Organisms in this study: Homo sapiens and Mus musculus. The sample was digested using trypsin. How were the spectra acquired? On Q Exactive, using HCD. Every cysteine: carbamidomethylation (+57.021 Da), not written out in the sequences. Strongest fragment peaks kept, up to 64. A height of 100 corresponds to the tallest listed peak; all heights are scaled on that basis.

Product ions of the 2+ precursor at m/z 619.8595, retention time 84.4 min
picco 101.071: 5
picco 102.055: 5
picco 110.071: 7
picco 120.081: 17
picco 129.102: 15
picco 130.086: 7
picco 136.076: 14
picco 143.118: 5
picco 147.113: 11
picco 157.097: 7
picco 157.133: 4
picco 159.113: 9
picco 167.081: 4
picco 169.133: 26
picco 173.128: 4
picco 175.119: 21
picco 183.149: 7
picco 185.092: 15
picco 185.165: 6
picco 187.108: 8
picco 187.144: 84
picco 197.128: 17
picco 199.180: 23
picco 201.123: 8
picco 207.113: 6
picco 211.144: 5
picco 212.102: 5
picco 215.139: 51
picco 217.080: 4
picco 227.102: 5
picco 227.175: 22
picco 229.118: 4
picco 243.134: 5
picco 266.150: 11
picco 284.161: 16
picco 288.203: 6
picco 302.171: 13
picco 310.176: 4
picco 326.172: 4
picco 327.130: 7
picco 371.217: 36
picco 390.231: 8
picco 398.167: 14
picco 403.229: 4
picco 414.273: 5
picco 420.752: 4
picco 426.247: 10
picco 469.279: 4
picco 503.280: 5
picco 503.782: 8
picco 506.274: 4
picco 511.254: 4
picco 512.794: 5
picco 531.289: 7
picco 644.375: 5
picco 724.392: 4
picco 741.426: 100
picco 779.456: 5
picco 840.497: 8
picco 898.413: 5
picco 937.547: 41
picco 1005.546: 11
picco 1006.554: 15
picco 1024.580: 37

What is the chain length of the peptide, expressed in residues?
The peptide is 11 residues long.

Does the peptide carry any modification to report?
The answer is no.

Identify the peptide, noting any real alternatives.
TLSPVPLQLDR (very high, 99%)

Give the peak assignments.
101.071 = immonium Q | 157.097 = int SP-CO | 167.081 = int SP-H2O | 173.128 = int LS-CO | 175.119 = y1 | 183.149 = int PL-CO | 185.092 = int SP | 187.144 = a2 | 197.128 = b2-H2O | 201.123 = int LS | 211.144 = int PL | 215.139 = b2 | 229.118 = int LD | 284.161 = b3-H2O | 302.171 = b3 | 371.217 = y6(2+) | 403.229 = y3 | 420.752 = y7(2+) | 469.279 = y8(2+) | 512.794 = y9(2+) | 531.289 = y4 | 644.375 = y5 | 741.426 = y6 | 840.497 = y7 | 937.547 = y8 | 1024.580 = y9